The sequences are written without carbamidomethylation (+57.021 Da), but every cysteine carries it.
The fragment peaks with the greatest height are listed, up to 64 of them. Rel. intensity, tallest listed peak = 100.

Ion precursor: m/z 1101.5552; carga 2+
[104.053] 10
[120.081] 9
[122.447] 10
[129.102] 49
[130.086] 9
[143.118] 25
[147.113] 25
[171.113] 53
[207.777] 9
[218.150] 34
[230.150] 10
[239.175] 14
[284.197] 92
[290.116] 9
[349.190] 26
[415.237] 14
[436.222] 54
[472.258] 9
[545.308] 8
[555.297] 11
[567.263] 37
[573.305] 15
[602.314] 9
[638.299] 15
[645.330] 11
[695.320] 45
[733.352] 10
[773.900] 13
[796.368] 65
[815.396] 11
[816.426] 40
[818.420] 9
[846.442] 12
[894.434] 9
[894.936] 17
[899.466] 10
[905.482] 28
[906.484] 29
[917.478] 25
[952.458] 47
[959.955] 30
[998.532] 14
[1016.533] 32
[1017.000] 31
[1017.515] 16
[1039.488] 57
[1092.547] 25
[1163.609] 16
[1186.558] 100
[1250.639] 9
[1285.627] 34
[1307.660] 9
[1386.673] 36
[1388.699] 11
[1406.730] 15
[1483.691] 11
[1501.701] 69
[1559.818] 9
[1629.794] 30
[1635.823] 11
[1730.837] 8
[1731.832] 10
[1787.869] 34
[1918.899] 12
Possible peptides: {"AVLMGTKDTVFSGVTGAMSMAK": 0.99}
Modified residues: none; Chemical formula: C94H160N24O30S3; Theoretical neutral mass: 2201.0894 Da; Error: +2.9 ppm; Protein: Perilipin-4 (PLIN4, Q96Q06); Protein positions: 988-1009; Taxon: Homo sapiens; Stretches of unproven order: A1-V2
Assignments:
  104.053 immonium M
  120.081 immonium F
  129.102 y1-H2O
  130.086 y1-NH3
  143.118 a2
  147.113 y1
  171.113 b2
  218.150 y2
  230.150 internal TK
  284.197 b3
  290.116 internal MGT
  349.190 y3
  415.237 b4
  436.222 y4
  472.258 b5
  545.308 a6
  555.297 b6-H2O
  567.263 y5
  573.305 b6
  638.299 y6
  645.330 b13-H2O 2+
  695.320 y7
  773.900 b16-H2O 2+
  796.368 y8
  815.396 y16 2+
  816.426 b8
  818.420 b17 2+
  894.434 y18 2+
  894.936 y18 2+ isotope
  899.466 b9-H2O
  917.478 b9
  952.458 y10
  959.955 y19 2+
  998.532 b10-H2O
  1016.533 b10
  1039.488 y11
  1092.547 precursor-H2O 2+
  1163.609 b11
  1186.558 y12
  1250.639 b12
  1285.627 y13
  1307.660 b13
  1386.673 y14
  1406.730 b14
  1483.691 y15-H2O
  1501.701 y15
  1629.794 y16
  1730.837 y17
  1731.832 y17 isotope
  1787.869 y18
  1918.899 y19

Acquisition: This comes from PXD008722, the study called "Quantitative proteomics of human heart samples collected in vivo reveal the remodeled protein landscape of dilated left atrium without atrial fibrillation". Sample source (organism): Homo sapiens. Experimental condition: material: right atrium biopsy; clinical group: mitral valve regurgitation; fraction: 6. Peptides were produced with trypsin as the protease. The fragmentation method was HCD, and the measurements were made on Q Exactive.